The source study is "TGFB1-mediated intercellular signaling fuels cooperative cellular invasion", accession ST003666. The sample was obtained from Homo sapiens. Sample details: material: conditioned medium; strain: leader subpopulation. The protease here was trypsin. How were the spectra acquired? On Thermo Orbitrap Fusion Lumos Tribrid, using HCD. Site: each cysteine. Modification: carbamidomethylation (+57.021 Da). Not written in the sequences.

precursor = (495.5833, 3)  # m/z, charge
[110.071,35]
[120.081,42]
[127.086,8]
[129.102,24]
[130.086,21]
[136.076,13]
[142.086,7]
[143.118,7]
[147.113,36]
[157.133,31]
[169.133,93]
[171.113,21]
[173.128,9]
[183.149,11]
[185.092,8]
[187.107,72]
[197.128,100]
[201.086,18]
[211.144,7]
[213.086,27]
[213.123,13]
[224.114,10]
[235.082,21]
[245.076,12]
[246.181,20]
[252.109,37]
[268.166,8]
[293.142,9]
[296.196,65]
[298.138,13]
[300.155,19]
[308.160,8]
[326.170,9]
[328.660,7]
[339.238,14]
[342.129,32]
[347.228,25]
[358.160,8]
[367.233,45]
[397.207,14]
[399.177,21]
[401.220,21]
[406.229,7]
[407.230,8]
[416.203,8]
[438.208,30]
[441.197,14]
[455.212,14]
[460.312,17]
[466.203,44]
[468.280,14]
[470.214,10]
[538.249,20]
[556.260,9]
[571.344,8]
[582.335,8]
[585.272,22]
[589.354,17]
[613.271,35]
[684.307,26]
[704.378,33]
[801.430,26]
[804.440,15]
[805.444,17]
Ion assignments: y1 +K = 147.113, y2 +V = 246.181, y3 +T = 347.228, y4 +L = 460.312, y5 +E = 589.354, y6 +D = 704.378, y7 +P = 801.430, y7^2 = 401.220, b4 = 466.203, b5 +F = 613.271, b6 +A = 684.307, y1-H2O = 129.102, y1-NH3 = 130.086, y5-H2O = 571.344, a2 = 187.107, a4 = 438.208, a5 = 585.272, internal PDE = 342.129, internal DEL = 358.160, internal NHF = 399.177, internal PDEL = 455.212, internal NHFA = 470.214, internal PDELT = 556.260, Imm-H = 110.071, Imm-F = 120.081
Top candidate: DVNHFAPDELTVK
Reliability: almost certain, 99%
Competing matches: none close
Modifications: none; Molecular formula: C66H101N17O22; Precursor mass error: -1.8 ppm; Matched intensity: 46%; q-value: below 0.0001; Protein: Heat shock protein beta-1 (HSPB1, P04792); Species: Homo sapiens; Cleavage: one end was not made by the enzyme; Residues whose order the peaks leave open: D1-H4